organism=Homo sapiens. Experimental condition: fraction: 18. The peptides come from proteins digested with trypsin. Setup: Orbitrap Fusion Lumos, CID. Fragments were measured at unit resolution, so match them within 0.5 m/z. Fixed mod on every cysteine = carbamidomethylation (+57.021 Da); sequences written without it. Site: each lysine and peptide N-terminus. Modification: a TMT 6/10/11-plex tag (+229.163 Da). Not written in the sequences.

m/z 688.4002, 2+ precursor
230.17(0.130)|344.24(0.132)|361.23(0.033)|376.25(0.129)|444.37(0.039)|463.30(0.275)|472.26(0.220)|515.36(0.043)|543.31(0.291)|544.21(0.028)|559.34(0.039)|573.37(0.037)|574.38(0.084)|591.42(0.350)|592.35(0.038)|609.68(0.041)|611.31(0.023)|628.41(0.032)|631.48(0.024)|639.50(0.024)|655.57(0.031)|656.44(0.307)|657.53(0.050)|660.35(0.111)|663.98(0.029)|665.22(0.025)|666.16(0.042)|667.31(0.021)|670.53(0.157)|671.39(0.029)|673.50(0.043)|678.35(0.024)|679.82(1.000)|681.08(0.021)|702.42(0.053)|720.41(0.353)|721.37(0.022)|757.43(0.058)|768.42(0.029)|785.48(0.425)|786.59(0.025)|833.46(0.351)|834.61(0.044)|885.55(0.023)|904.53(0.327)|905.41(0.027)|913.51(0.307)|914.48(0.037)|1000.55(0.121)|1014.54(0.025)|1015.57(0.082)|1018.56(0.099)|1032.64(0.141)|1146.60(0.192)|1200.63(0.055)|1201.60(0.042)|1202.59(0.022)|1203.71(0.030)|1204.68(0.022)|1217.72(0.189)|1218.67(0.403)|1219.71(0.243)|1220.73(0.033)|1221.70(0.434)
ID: NQALEQSK [high]
Mods: only the fixed ones; Chemical formula: C53[13C]8H104N14[15N]2O19; Monoisotopic mass: 1374.7873 Da; Error: -1.0 ppm; Share of listed intensity explained: 68%; Organism: Homo sapiens; Residues the ladder does not order: none
Identified fragments:
344.24 → b_1
376.25 → y_1
444.37 → a_2
463.30 → y_2
472.26 → b_2
515.36 → a_3
543.31 → b_3
544.21 → b_3 13C
573.37 → y_3-H2O
574.38 → y_3-NH3
591.42 → y_3
592.35 → y_3 13C
628.41 → a_4
639.50 → b_4-NH3
656.44 → b_4
657.53 → b_4 13C
679.82 → parent-H2O^2
702.42 → y_4-H2O
720.41 → y_4
721.37 → y_4 13C
757.43 → a_5
768.42 → b_5-NH3
785.48 → b_5
786.59 → b_5 13C
833.46 → y_5
834.61 → y_5 13C
885.55 → a_6
904.53 → y_6
905.41 → y_6 13C
913.51 → b_6
914.48 → b_6 13C
1000.55 → b_7
1014.54 → y_7-H2O
1015.57 → y_7-NH3
1032.64 → y_7